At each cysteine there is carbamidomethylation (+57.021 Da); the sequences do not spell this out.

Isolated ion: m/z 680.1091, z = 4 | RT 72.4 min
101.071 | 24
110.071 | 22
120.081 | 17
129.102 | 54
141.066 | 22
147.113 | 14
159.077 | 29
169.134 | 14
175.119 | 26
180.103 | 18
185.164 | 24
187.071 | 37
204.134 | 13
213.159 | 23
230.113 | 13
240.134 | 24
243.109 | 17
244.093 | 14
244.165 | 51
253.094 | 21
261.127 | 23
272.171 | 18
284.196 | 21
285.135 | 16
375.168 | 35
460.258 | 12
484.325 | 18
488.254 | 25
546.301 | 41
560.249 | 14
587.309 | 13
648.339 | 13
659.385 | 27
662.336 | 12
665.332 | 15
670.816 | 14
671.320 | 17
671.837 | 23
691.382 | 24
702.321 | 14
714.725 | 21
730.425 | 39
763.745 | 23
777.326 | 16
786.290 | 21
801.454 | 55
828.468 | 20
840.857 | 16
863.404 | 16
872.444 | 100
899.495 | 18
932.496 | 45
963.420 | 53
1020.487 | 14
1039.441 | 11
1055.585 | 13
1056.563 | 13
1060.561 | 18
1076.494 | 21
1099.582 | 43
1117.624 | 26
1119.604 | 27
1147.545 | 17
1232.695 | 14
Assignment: not identified

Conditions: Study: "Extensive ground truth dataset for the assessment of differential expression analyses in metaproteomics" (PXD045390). Cleavage enzyme: trypsin. The measurements used Orbitrap Exploris 480 as the mass spectrometer and HCD for fragmentation.